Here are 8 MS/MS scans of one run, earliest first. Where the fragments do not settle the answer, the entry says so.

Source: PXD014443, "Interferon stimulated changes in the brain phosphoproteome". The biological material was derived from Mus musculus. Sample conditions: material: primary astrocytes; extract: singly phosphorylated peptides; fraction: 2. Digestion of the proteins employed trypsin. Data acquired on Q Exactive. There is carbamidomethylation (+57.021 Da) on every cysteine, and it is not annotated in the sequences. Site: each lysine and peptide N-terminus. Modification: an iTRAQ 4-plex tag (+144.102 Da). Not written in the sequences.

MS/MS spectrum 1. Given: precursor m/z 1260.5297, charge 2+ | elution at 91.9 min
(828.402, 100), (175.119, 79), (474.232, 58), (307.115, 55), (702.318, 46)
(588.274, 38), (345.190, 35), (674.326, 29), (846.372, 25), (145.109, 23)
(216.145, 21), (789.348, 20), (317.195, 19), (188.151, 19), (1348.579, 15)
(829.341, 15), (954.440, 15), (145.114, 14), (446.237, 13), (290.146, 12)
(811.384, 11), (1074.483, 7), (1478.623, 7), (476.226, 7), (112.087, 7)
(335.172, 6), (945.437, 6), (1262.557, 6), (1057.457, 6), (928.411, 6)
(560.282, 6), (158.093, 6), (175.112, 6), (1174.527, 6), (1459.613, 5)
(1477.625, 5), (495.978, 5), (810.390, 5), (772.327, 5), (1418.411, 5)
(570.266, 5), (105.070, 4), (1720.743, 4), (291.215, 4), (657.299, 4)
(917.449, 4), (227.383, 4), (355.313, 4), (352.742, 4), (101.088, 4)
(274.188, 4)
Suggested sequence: AEENNSGVESSGYGS(ph)PGPTWDR
Conf.: secure
Other contenders: -
Matched peaks: 828.40 [y7]; 175.12 [y1]; 474.23 [b3]; 702.32 [b5]; 588.27 [b4]; 345.19 [b2]; 674.33 [y5]; 846.37 [b7]; 145.11 [intact tag]; 216.15 [b1]; 789.35 [b6]; 317.20 [a2]; 188.15 [a1]; 829.34 [b7-NH3]; 954.44 [y9-H3PO4]; 446.24 [a3]; 290.15 [y2]; 1074.48 [b9]; 1478.62 [y14-H3PO4 isotope]; 476.23 [y3]; 112.09 [imm(R-NH3)]; 945.44 [b8]; 1057.46 [b9-NH3]; 928.41 [b8-NH3]; 560.28 [a4]; 158.09 [y1-NH3]; 1174.53 [y11-H3PO4]; 1477.63 [y14-H3PO4]; 810.39 [y7-H2O]; 772.33 [b6-NH3]; 570.27 [b4-H2O]; 1720.74 [y17-H3PO4]; 657.30 [y5-NH3]; 917.45 [a8]

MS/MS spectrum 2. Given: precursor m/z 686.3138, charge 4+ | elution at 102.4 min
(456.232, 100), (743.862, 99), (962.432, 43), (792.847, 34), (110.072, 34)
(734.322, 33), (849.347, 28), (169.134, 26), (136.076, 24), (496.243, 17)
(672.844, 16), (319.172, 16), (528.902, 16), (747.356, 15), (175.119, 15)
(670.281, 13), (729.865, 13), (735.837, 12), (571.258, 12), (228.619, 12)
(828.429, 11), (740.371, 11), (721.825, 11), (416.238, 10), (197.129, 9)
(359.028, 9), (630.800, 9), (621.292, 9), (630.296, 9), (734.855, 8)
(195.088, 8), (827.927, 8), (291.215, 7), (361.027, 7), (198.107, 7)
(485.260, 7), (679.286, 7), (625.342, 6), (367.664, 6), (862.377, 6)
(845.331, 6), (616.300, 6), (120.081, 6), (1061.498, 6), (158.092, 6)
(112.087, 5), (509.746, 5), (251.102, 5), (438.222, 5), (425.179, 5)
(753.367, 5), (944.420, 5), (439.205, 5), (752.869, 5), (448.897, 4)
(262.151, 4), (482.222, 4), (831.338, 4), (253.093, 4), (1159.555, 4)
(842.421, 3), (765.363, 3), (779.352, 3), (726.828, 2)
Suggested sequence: RDS(ph)FDDRGPSLNPVLDYDHGSR
Conf.: secure
Other contenders: -
Matched peaks: 456.23 [y4]; 743.86 [b12-H3PO4 2+]; 962.43 [y8]; 792.85 [b12 2+]; 110.07 [imm(H)]; 734.32 [y6]; 849.35 [y7]; 169.13 [PV-CO internal]; 136.08 [imm(Y)]; 319.17 [y3]; 528.90 [b12 3+]; 747.36 [b5-H3PO4]; 175.12 [y1]; 670.28 [b10-H2O 2+]; 571.26 [y5]; 228.62 [y4 2+]; 416.24 [b2]; 197.13 [PV internal]; 630.80 [b10-H3PO4 2+ isotope]; 630.30 [b10-H3PO4 2+]; 195.09 [HG internal]; 485.26 [b3-H3PO4]; 679.29 [b10 2+]; 367.66 [y6 2+]; 862.38 [b6-H3PO4]; 845.33 [b5]; 120.08 [imm(F)]; 1061.50 [y9]; 158.09 [y1-NH3]; 112.09 [imm(R-NH3)]; 509.75 [b7-H3PO4 2+]; 438.22 [y4-H2O]; 425.18 [y7 2+]; 944.42 [y8-H2O]; 439.21 [y4-NH3]; 262.15 [y2]; 831.34 [y7-H2O]; 253.09 [DH internal]; 726.83 [b11-H2O 2+]

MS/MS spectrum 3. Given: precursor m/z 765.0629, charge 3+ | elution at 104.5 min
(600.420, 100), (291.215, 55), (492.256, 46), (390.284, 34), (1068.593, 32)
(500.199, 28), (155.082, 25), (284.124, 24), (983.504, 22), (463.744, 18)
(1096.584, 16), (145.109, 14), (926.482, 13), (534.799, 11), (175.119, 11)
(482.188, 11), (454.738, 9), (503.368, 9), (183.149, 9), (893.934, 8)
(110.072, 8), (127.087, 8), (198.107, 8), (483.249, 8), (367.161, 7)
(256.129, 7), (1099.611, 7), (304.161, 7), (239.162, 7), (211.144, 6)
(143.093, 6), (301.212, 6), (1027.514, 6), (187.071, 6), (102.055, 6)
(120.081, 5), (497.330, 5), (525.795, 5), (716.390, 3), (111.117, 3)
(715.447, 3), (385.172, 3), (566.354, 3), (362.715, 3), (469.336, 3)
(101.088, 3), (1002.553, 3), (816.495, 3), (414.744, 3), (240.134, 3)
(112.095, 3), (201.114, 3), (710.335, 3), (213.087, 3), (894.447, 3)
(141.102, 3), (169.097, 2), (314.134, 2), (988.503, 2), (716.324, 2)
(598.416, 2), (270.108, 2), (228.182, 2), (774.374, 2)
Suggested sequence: RPVS(ph)TGSDGLPGETDPLVK
Conf.: uncertain
Other contenders: RPVST(ph)GSDGLPGETDPLVK [outside chance]; RPVSTGS(ph)DGLPGETDPLVK [outside chance]
The peaks do not settle the modification site.
Matched peaks, taking the likeliest candidate: 600.42 [y4]; 291.22 [y1]; 492.26 [b9-H3PO4 2+]; 390.28 [y2]; 500.20 [PGETD internal]; 155.08 [PG internal]; 284.12 [PGE internal]; 983.50 [b9-H3PO4]; 463.74 [b8-H3PO4 2+]; 1096.58 [b10-H3PO4]; 145.11 [intact tag]; 926.48 [b8-H3PO4]; 503.37 [y3]; 183.15 [LP-CO internal]; 127.09 [PG-CO internal]; 1099.61 [y9]; 211.14 [LP internal]; 301.21 [b1]; 187.07 [GE internal]; 102.06 [imm(E)]; 497.33 [b3]; 715.45 [y5]; 385.17 [PGET internal]; 566.35 [b4-H3PO4]; 362.72 [b6-H3PO4 2+]; 469.34 [a3]; 1002.55 [y8]; 816.50 [y6]; 213.09 [DP internal]; 314.13 [TDP internal]

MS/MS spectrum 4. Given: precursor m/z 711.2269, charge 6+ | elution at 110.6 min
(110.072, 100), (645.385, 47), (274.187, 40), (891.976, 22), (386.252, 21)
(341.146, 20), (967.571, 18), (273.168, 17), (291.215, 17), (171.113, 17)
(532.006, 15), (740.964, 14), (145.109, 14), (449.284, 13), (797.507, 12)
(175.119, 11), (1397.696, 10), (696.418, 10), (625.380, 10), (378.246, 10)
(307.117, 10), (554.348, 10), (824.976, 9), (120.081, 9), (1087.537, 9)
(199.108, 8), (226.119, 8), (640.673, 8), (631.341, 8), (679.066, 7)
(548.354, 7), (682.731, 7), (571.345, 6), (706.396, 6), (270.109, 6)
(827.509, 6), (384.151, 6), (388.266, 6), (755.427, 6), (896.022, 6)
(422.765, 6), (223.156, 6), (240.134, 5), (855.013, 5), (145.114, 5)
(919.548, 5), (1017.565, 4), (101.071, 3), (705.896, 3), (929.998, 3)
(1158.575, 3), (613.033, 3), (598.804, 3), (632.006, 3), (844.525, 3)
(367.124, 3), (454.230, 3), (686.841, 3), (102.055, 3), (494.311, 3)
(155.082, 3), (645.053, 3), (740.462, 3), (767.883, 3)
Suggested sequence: QLPAAAPDKTEVTGDHIPTPQDLPQRKPS(ph)LVASK
Conf.: secure
Other contenders: -
Matched peaks: 110.07 [imm(H)]; 274.19 [y1-NH3]; 891.98 [b15 2+]; 386.25 [b2]; 341.15 [PQD internal]; 967.57 [y15-H3PO4 2+]; 273.17 [b1]; 291.22 [y1]; 171.11 [VA internal]; 740.96 [y11-H3PO4 2+]; 145.11 [intact tag]; 449.28 [y3]; 797.51 [y12-H3PO4 2+]; 696.42 [b6]; 625.38 [b5]; 378.25 [y2]; 554.35 [b4]; 199.11 [PT internal]; 226.12 [PQ internal]; 640.67 [b16 3+]; 548.35 [y4]; 827.51 [y7-H3PO4]; 755.43 [b12 2+]; 240.13 [PAA internal]; 855.01 [y13-H3PO4 2+]; 101.07 [imm(Q)]; 705.90 [b11 2+]; 454.23 [PQDL internal]; 102.06 [imm(E)]

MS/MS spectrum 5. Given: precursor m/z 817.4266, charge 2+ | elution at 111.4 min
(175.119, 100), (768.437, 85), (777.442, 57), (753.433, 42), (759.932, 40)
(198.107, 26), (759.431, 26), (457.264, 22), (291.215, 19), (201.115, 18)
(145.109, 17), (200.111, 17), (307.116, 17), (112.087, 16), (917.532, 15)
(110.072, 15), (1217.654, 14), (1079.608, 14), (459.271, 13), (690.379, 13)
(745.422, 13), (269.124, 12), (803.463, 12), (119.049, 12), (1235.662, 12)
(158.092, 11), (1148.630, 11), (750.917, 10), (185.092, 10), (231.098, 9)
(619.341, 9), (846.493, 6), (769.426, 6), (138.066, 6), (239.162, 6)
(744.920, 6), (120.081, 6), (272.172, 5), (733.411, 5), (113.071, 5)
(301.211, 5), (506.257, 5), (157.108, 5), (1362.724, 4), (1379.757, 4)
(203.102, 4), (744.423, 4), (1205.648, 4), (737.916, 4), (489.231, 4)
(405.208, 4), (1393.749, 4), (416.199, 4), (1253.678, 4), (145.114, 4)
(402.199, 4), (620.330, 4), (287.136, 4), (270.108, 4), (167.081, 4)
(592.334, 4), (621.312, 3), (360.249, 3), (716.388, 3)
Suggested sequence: RSS(ph)YLLAITTER
Conf.: probable
Other contenders: -
Matched peaks: 175.12 [y1]; 768.44 [precursor-H3PO4 2+]; 457.26 [b3-H3PO4]; 145.11 [intact tag]; 112.09 [imm(R-NH3)]; 917.53 [b7-H3PO4]; 1079.61 [y9]; 459.27 [b7-H3PO4 2+]; 690.38 [y6]; 803.46 [y7]; 1235.66 [y11-H3PO4]; 158.09 [y1-NH3]; 1148.63 [y10-H3PO4]; 185.09 [TT-H2O internal]; 231.10 [TE internal]; 619.34 [y5]; 846.49 [b6-H3PO4]; 733.41 [b5-H3PO4]; 301.21 [b1]; 506.26 [y4]; 157.11 [y1-H2O]; 203.10 [TT internal]; 489.23 [y4-NH3]; 405.21 [y3]; 620.33 [b4-H3PO4]; 287.14 [y2-NH3]; 360.25 [a2]

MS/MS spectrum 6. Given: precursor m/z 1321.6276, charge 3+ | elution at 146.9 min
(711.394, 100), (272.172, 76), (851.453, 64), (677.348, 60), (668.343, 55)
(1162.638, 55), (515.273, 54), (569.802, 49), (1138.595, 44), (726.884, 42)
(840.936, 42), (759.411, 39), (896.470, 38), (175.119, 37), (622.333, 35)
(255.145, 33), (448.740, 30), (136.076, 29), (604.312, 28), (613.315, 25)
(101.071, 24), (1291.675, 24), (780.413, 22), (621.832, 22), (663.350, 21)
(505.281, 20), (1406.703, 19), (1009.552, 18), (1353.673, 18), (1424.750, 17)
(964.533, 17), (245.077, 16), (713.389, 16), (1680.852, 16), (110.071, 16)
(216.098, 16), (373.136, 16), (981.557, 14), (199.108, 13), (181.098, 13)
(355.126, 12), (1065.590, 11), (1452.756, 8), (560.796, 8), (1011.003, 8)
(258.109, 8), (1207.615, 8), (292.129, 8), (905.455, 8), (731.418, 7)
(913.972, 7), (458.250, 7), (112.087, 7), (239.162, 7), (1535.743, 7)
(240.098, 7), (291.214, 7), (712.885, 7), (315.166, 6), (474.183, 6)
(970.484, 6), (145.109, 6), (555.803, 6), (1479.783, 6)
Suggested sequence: TDRLEHLESQVLDEQTYQEDEPTIAS(ph)PVGWPR
Conf.: secure
Other contenders: -
Matched peaks: 711.39 [y6]; 272.17 [y2]; 851.45 [y8-H3PO4]; 677.35 [b10 2+]; 668.34 [b10-H2O 2+]; 1162.64 [y11-H3PO4]; 515.27 [y4]; 569.80 [b8 2+]; 1138.60 [b8]; 726.88 [b11 2+]; 840.94 [b13 2+]; 759.41 [b5]; 896.47 [b6]; 175.12 [y1]; 255.15 [y2-NH3]; 448.74 [b6 2+]; 136.08 [imm(Y)]; 604.31 [b9-H2O 2+]; 613.32 [b9 2+]; 101.07 [imm(Q)]; 1291.68 [y12-H3PO4]; 780.41 [y7-H3PO4]; 505.28 [b7 2+]; 1406.70 [y13-H3PO4]; 1009.55 [b7]; 964.53 [y9-H3PO4]; 245.08 [DE internal]; 1680.85 [b13]; 110.07 [imm(H)]; 216.10 [SQ internal]; 373.14 [DEQ internal]; 981.56 [a7]; 199.11 [PT internal]; 181.10 [PT-H2O internal]; 355.13 [DEQ-H2O internal]; 1065.59 [y10-H3PO4]; 1452.76 [b11]; 560.80 [b8-H2O 2+]; 1011.00 [b16-H2O 2+]; 258.11 [EQ internal]; 1207.62 [b9-H2O]; 292.13 [YQ internal]; 905.46 [b14 2+]; 731.42 [a5]; 458.25 [y3]; 112.09 [imm(R-NH3)]; 1535.74 [y14-H3PO4]; 240.10 [EQ-H2O internal]; 315.17 [SQV internal]; 474.18 [DEQT internal]; 145.11 [intact tag]

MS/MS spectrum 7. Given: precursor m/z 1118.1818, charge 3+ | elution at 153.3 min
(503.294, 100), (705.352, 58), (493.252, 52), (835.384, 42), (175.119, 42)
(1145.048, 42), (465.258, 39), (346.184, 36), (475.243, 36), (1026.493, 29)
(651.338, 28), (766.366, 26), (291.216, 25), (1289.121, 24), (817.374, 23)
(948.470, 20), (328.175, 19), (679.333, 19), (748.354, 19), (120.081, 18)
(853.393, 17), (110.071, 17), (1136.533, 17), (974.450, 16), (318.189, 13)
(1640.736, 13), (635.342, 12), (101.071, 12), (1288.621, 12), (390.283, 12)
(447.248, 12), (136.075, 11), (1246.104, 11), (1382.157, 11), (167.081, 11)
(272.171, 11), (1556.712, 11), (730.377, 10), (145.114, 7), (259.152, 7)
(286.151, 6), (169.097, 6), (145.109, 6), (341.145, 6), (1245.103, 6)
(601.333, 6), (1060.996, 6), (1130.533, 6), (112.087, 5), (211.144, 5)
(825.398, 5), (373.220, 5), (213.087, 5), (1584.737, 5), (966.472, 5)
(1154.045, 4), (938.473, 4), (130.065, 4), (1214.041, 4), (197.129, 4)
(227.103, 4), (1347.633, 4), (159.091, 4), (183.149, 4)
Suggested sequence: GGSFWSSIPAS(ph)PASRPSSFTFPGDSDSLQR
Conf.: secure
Other contenders: -
Matched peaks: 503.29 [y4]; 705.35 [y6]; 493.25 [b4]; 835.38 [b7-H2O]; 175.12 [y1]; 1145.05 [y22-H3PO4 2+]; 465.26 [a4]; 346.18 [b3]; 475.24 [b4-H2O]; 1026.49 [y19 2+]; 651.34 [a5]; 766.37 [b6]; 1289.12 [y25-H3PO4 2+ isotope]; 948.47 [b8-H2O]; 328.18 [b3-H2O]; 679.33 [b5]; 748.35 [b6-H2O]; 120.08 [imm(F)]; 853.39 [b7]; 974.45 [y9]; 318.19 [a3]; 1640.74 [y15]; 101.07 [imm(Q)]; 1288.62 [y25-H3PO4 2+]; 259.15 [b2]; 286.15 [y2-NH3]; 169.10 [PA internal]; 145.11 [intact tag]; 1245.10 [y24-H3PO4 2+]; 1061.00 [y20-H3PO4 2+]; 112.09 [imm(R-NH3)]; 211.14 [IP internal]; 825.40 [a7]; 966.47 [b8]; 159.09 [imm(W)]; 183.15 [IP-CO internal]

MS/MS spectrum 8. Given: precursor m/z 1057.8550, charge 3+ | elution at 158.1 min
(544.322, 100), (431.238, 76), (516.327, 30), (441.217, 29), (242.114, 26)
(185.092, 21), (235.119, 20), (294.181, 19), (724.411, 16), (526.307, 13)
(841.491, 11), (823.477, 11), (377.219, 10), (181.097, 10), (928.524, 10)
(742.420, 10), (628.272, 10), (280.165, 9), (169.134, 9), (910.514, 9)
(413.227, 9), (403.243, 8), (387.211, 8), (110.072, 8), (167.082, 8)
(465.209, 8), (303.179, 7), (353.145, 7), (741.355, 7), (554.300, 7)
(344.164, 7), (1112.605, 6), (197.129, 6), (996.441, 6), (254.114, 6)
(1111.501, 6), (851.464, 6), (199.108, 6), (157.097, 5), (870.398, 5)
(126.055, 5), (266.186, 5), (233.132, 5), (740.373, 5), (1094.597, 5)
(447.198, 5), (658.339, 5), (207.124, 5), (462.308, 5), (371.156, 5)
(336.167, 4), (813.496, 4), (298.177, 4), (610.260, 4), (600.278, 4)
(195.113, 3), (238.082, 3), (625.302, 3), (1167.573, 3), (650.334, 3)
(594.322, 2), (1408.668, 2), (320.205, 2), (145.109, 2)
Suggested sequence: GTQLPTVSPSPPVM(ox)IPTVPHTEYIEGS(ph)P
Conf.: probable
Other contenders: -
Matched peaks: 544.32 [b4]; 431.24 [b3]; 516.33 [a4]; 441.22 [PPVM(ox) internal]; 242.11 [y3-H3PO4]; 185.09 [y2-H3PO4]; 235.12 [PH internal]; 294.18 [PPV internal]; 724.41 [b6-H2O]; 526.31 [b4-H2O]; 841.49 [b7]; 823.48 [b7-H2O]; 181.10 [PT-H2O internal]; 928.52 [b8]; 742.42 [b6]; 628.27 [PHTEY internal]; 280.17 [PTV-H2O internal]; 169.13 [PV-CO internal]; 910.51 [b8-H2O]; 413.23 [b3-H2O]; 403.24 [a3]; 110.07 [imm(H)]; 465.21 [PHTE internal]; 303.18 [b2]; 741.36 [PHTEYI internal]; 554.30 [PPVM(ox)I internal]; 344.16 [PVM(ox) internal]; 1112.61 [b10]; 197.13 [PV internal]; 1111.50 [y10-H3PO4]; 199.11 [PT internal]; 1094.60 [b10-H2O]; 207.12 [PH-CO internal]; 371.16 [y4-H3PO4]; 336.17 [PHT internal]; 813.50 [a7]; 298.18 [PTV internal]; 195.11 [PP internal]; 625.30 [PSPPVM(ox) internal]; 1408.67 [y13-H3PO4]; 145.11 [intact tag]